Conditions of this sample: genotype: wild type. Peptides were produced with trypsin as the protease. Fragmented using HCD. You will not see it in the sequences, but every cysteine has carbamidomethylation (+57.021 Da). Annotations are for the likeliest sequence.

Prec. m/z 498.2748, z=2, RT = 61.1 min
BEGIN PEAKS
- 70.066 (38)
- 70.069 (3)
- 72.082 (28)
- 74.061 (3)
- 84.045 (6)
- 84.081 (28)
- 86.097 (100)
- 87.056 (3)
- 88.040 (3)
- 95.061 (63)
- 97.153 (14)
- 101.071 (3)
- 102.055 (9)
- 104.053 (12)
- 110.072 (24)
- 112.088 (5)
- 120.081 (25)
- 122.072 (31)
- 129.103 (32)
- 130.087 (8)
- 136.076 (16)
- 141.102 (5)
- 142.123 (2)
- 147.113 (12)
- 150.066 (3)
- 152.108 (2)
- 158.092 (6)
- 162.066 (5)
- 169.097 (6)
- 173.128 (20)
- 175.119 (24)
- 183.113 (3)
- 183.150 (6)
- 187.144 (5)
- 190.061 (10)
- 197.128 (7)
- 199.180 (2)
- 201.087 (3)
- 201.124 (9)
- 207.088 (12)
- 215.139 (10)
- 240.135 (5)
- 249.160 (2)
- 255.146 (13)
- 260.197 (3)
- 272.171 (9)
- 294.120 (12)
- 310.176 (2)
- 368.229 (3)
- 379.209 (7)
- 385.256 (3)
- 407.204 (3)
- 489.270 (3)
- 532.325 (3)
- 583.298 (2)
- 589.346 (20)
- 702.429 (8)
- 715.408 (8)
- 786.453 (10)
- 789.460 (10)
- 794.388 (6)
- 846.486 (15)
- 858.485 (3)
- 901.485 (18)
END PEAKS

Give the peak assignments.
- y1, 175.119
- y2, 272.171
- y3, 385.256
- b2, 201.124
- y1-NH3, 158.092
- y2-NH3, 255.146
- y3-NH3, 368.229
- b2-H2O, 183.113
- a2, 173.128
- parent-H2O 2+, 489.270
- imm(P), 70.066
- imm(L/I), 86.097
- imm(H), 110.072
- imm(R-NH3), 112.088

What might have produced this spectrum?
SLLCHLPR
Assignment confidence: 95%
Runners-up: none